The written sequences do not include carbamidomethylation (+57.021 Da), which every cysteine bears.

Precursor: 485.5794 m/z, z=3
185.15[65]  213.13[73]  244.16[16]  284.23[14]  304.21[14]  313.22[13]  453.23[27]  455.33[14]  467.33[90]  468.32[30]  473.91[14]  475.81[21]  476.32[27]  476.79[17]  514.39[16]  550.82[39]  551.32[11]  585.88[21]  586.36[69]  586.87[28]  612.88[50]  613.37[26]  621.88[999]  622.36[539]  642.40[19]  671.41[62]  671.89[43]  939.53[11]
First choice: IVAATVEQSHDER
Match probability: 90%
Lower-ranked matches: none
Molecular formula: C60H99N19O23
Error: +0.2 ppm
Matched intensity: 58%
Bond coverage: 4 of 12
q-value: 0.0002
Protein: Proline--tRNA ligase (proS, A0A1E7YPT6)
Location: 453-465
Order not shown by the fragments: T5-R13
What each peak is: a2 = 185.15; b2 = 213.13; b3 = 284.23; y9++ = 550.82; y10++ = 586.36; y11-H2O++ = 612.88; y11++ = 621.88; y12++ = 671.41

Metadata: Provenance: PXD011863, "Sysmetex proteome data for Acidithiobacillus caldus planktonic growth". Sample organism: Acidithiobacillus caldus. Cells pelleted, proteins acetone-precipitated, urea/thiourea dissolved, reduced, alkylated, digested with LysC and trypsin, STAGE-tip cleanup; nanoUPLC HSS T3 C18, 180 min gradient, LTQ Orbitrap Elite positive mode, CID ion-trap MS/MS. Sample details: material: planktonic cells. Proteolytic enzyme: trypsin. The spectra were recorded on LTQ Orbitrap Elite. Expect fragment mass errors of up to 0.5 m/z.